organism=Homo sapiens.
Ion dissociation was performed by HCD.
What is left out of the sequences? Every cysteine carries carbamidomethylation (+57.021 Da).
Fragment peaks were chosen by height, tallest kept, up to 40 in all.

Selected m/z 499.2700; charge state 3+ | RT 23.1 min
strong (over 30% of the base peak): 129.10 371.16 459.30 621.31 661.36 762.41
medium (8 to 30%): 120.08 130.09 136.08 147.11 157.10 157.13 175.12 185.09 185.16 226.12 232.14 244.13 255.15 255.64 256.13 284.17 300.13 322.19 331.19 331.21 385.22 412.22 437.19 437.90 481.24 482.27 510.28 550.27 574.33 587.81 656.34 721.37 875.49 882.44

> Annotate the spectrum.
175.12 -> y1, 232.14 -> y2, 331.21 -> y3, 459.30 -> y4, 574.33 -> y5, 661.36 -> y6, 331.19 -> y6^2+, 762.41 -> y7, 875.49 -> y8, 587.81 -> y11^2+, 656.34 -> y12^2+, 437.90 -> y12^3+, 322.19 -> b3, 621.31 -> b6, 157.13 -> a2, 129.10 -> int VG-CO, 157.10 -> int VG, 244.13 -> int DK, 300.13 -> int GNQ, 437.19 -> int HGNQ

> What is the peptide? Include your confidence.
ALHGNQITSDKVGR [99%]